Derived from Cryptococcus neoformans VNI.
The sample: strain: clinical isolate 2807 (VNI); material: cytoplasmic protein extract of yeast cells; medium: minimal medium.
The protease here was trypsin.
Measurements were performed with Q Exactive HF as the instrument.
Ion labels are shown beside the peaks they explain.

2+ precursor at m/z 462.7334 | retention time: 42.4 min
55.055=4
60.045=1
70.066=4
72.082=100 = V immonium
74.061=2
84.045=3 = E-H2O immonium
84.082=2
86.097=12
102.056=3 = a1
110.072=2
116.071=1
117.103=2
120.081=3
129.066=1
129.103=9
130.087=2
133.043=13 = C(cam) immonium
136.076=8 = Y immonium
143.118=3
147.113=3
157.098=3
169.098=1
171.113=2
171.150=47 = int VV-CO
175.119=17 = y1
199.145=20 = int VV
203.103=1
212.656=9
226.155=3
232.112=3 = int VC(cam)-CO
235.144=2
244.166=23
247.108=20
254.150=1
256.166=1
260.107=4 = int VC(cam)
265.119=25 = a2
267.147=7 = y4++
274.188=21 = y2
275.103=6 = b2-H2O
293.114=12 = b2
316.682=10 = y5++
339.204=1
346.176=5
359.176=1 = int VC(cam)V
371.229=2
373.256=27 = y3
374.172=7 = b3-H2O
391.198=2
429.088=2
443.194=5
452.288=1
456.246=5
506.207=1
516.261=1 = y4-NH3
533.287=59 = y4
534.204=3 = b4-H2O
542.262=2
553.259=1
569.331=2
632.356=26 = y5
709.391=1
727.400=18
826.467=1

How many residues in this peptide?
Residue count: 7.

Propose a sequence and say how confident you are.
EYVC(cam)VVR - 99%

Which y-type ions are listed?
y1, y2, y3, y4 and y5.

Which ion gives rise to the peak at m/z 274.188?
m/z 274.188 is assigned as y2, that is, the last 2 residues (VR), charge 1+.